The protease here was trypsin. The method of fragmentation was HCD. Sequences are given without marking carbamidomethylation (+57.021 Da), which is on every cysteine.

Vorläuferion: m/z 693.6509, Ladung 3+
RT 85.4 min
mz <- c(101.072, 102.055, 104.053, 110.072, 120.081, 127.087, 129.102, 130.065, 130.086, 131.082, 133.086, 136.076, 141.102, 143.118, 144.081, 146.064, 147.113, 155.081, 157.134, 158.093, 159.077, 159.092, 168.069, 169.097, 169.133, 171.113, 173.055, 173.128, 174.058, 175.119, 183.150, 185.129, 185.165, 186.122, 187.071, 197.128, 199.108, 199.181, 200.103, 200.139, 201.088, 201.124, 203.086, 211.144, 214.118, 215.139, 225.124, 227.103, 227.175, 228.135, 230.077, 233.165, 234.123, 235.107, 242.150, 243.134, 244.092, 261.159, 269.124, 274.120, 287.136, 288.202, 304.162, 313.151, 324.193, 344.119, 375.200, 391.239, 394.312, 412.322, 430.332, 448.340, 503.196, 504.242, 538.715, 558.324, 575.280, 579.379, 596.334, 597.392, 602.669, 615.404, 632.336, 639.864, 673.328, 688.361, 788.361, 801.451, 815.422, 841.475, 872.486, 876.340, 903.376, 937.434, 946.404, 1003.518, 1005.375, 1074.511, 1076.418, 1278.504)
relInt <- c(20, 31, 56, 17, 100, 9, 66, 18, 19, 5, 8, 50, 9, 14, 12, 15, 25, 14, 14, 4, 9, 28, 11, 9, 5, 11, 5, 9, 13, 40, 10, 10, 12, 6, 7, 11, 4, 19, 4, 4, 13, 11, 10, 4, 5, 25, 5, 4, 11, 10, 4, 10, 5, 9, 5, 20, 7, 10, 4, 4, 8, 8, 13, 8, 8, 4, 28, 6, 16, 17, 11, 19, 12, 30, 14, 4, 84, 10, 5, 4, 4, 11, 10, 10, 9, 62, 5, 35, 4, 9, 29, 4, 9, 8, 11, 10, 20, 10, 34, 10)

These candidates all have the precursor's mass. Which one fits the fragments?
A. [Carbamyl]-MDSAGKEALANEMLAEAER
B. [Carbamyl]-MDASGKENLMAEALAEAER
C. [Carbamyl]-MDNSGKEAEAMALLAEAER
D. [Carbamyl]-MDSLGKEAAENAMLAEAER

C = [Carbamyl]-MDNSGKEAEAMALLAEAER.

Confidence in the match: highly likely
Assigned peaks: 575.280 y5, 688.361 y6, 104.053 Imm-M, 175.119 y1, 801.451 y7, 1076.418 b10, 102.055 Imm-E, 504.242 y4, 872.486 y8, 375.200 y3, 1005.375 b9, 538.715 b10(2+), 304.162 y2, 503.196 b9(2+), 1278.504 b12, 1003.518 y9, 287.136 y2-NH3, 788.361 b15(2+), 158.093 y1-NH3, 876.340 b8, 274.120 int. AMA